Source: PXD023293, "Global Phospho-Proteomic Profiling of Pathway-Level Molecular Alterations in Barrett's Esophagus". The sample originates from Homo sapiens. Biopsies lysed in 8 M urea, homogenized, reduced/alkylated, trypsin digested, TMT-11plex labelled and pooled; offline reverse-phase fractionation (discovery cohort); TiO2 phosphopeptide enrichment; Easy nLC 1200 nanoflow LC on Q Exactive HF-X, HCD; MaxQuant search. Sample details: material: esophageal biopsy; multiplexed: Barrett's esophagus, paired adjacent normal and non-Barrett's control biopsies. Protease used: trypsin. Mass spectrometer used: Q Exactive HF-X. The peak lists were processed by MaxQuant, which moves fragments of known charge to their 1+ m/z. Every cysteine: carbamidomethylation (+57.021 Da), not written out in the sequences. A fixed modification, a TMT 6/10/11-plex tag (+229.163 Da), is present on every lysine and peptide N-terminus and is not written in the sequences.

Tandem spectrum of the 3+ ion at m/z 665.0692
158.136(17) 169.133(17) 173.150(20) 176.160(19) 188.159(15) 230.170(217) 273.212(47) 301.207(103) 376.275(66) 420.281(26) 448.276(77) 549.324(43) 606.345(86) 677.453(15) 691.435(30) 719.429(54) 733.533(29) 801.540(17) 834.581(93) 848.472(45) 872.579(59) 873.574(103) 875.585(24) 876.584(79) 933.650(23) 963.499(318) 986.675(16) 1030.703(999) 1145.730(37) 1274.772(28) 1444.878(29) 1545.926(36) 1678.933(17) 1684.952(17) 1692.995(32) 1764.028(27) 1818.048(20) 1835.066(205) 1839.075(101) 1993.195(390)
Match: AFTGIEDPVTKK
Confidence: 0.99
Mods: only the fixed ones; Error: -0.3 ppm; Cleavages seen: 11 of 11; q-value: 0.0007; Precursor neutral mass: 1992.186 Da
Interpreted peaks: 376.275 y1; 733.533 y2; 834.581 y3; 933.650 y4; 1030.703 y5; 1145.730 y6; 1274.772 y7; 1444.878 y9; 1545.926 y10; 1692.995 y11; 301.207 b1; 448.276 b2; 549.324 b3; 606.345 b4; 719.429 b5; 848.472 b6; 963.499 b7; 273.212 a1; 420.281 a2; 691.435 a5; 1993.195 p; 230.170 tag ion